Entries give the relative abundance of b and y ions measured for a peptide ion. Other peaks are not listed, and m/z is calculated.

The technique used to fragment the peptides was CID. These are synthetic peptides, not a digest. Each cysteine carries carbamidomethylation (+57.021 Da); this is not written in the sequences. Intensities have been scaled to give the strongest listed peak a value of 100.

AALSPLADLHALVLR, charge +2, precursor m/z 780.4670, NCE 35
<pre>
256.17=1.52 b3
288.20=5.97 y2
343.20=5.46 b4
387.27=7.61 y3
411.27=3.31 y7++
440.25=2.39 b5
495.27=0.65 b10++
500.36=9.67 y4
504.30=4.28 y9++
553.33=3.60 b6
560.85=2.82 y10++
571.39=16.63 y5
587.33=1.83 b12++
609.37=100.00 y11++
624.37=5.34 b7
652.89=38.89 y12++
693.41=1.56 b14++
708.45=23.90 y6
709.43=31.64 y13++
739.40=7.89 b8
744.95=7.27 y14++
821.54=19.78 y7
852.48=4.50 b9
936.56=26.27 y8
989.54=9.63 b10
1007.60=20.58 y9
1060.58=5.83 b11
1120.68=5.97 y10
1173.66=7.71 b12
1217.74=54.10 y11
1272.73=8.84 b13
1304.77=8.17 y12
1385.82=4.38 b14
1417.85=0.47 y13
</pre>

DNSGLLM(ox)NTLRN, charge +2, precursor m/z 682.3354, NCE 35
<pre>
230.08=3.03 b2
289.16=16.15 y2
317.11=1.84 b3
374.13=2.21 b4
382.69=0.35 y6++
402.25=11.07 y3
439.23=1.46 y7++
487.21=10.39 b5
495.77=1.02 y8++
503.29=9.01 y4
524.28=2.23 y9++
567.80=30.76 y10++
600.30=17.53 b6
616.31=100.00 b11++
617.34=29.30 y5
624.82=9.07 y11++
747.33=14.89 b7
764.37=34.25 y6
861.38=6.60 b8
877.46=39.84 y7
962.42=7.09 b9
990.54=5.09 y8
1047.56=13.60 y9
1075.51=11.06 b10
1134.59=4.07 y10
1231.61=4.79 b11
1248.64=0.13 y11
</pre>

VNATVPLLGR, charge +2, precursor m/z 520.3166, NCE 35
<pre>
175.12=0.13 y1
214.12=11.47 b2
232.14=3.41 y2
278.18=0.17 y5++
285.16=8.07 b3
327.72=0.26 y6++
345.22=1.32 y3
378.24=0.02 y7++
386.20=8.39 b4
413.76=1.38 y8++
458.31=1.51 y4
470.78=3.16 y9++
485.27=34.81 b5
555.36=100.00 y5
582.32=0.32 b6
654.43=20.29 y6
695.41=0.55 b7
755.48=21.67 y7
808.49=3.11 b8
826.51=26.51 y8
865.51=0.23 b9
940.56=1.07 y9
</pre>

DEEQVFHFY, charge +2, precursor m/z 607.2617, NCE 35
<pre>
182.08=5.16 y1
245.08=27.88 b2
329.15=24.41 y2
374.12=25.29 b3
443.19=1.92 b7++
466.21=100.00 y3
485.23=15.06 y7++
502.18=37.52 b4
516.72=5.78 b8++
549.75=1.83 y8++
601.25=6.99 b5
613.28=34.59 y4
712.35=61.72 y5
748.31=54.93 b6
840.40=32.10 y6
885.37=30.86 b7
969.45=41.36 y7
1032.44=23.17 b8
1098.49=0.09 y8
</pre>

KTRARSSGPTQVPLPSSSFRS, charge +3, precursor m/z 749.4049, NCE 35
<pre>
229.15=0.66 b4++
230.15=0.38 b2
262.15=0.47 y2
292.15=0.33 y5++
307.20=1.86 b5++
350.71=1.18 b6++
384.19=5.43 y7++
386.25=1.40 b3
394.23=1.10 b7++
409.22=0.88 y3
422.74=1.92 b8++
440.73=1.17 y8++
457.29=1.84 b4
471.27=1.43 b9++
489.26=1.73 y9++
496.25=1.60 y4
521.79=6.09 b10++
538.79=2.43 y10++
583.28=3.63 y5
585.82=33.35 b11++
613.39=16.97 b5
635.35=20.72 b12++
653.34=4.03 y12++
670.32=5.94 y6
683.88=11.70 b13++
700.42=8.68 b6
701.87=1.54 y13++
730.38=8.39 y14++
740.42=61.96 b14++
767.37=34.89 y7
773.90=1.18 y15++
787.45=3.63 b7
817.41=1.13 y16++
832.47=1.68 b16++
844.47=1.72 b8
875.98=3.03 b17++
880.45=6.20 y8
895.46=4.00 y17++
919.50=4.48 b18++
930.98=8.98 y18++
941.53=1.22 b9
977.51=100.00 y9
993.03=8.22 b19++
1009.03=3.62 y19++
1042.58=1.11 b10
1059.56=3.15 y20++
1071.08=1.01 b20++
1076.57=8.98 y10
1170.63=0.63 b11
1204.63=2.07 y11
1269.70=1.67 b12
1305.68=1.13 y12
1402.73=1.68 y13
1459.75=1.00 y14
1479.84=0.09 b14
1546.79=0.81 y15
1633.82=0.40 y16
</pre>

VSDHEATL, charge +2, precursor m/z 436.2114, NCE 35
<pre>
132.10=13.66 y1
187.11=33.91 b2
220.10=0.33 b4++
233.15=25.22 y2
302.13=5.28 b3
304.19=2.79 y3
320.14=2.44 b6++
343.16=3.19 y6++
370.66=45.21 b7++
386.68=19.51 y7++
439.19=0.57 b4
568.24=7.71 b5
570.29=10.42 y5
639.27=28.39 b6
685.32=93.31 y6
740.32=58.69 b7
772.35=100.00 y7
</pre>

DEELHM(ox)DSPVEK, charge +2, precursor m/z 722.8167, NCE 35
<pre>
245.08=13.12 b2
276.16=15.47 y2
337.67=0.88 y6++
374.12=28.44 b3
375.22=9.47 y3
411.19=1.55 y7++
443.67=0.11 b7++
472.28=44.24 y4
479.72=38.04 y8++
487.18=14.00 b8++
487.20=14.00 b4
535.71=2.25 b9++
536.26=32.52 y9++
559.31=100.00 y5
585.24=3.16 b10++
600.78=35.11 y10++
624.26=52.39 b5
649.76=4.69 b11++
665.30=50.34 y11++
674.34=36.30 y6
771.30=18.84 b6
821.37=57.67 y7
886.32=80.76 b7
958.43=68.07 y8
973.36=39.45 b8
1070.41=1.99 b9
1071.51=13.37 y9
1169.48=39.67 b10
1200.56=3.40 y10
1298.52=32.67 b11
</pre>